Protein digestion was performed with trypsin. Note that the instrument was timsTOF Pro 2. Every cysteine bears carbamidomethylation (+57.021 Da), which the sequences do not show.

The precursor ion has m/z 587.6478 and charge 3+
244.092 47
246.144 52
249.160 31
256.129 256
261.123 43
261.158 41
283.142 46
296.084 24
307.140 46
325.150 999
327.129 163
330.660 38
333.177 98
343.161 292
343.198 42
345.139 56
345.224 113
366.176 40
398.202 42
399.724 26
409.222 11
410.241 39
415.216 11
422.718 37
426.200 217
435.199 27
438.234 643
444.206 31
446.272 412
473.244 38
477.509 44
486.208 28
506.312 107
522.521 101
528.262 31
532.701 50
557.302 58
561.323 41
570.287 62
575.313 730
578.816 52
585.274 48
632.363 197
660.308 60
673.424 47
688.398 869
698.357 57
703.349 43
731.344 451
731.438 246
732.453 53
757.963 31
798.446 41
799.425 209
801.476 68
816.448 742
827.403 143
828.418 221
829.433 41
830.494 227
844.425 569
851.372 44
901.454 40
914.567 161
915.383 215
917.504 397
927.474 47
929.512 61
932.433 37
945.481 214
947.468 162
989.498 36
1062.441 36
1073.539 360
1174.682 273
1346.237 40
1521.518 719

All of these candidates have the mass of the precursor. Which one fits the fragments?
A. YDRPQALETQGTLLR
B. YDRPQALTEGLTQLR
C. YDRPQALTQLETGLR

Candidate C, YDRPQALTQLETGLR. Matched fragment ions of the b and y series: 9 for A, 12 for B and 17 for C.

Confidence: secure, 99%
Peak identities: y6 = 688.398, y7 = 816.448, y5 = 575.313, b7 = 844.425, b6 = 731.344, y4 = 446.272, y8 = 917.504, b9 = 1073.539, b8 = 945.481, y14(2+) = 799.425, b7-17 = 827.403, y3 = 345.224, b5 = 660.308, y5-18 = 557.302, b8-18 = 927.474, a6 = 703.349, internal-LTQ = 343.198, y7-18 = 798.446, b6(2+) = 366.176, internal-PQAL = 410.241, b5(2+) = 330.660, b8(2+) = 473.244, b7(2+) = 422.718, b9-18(2+) = 528.262, b3 = 435.199, y7-18(2+) = 399.724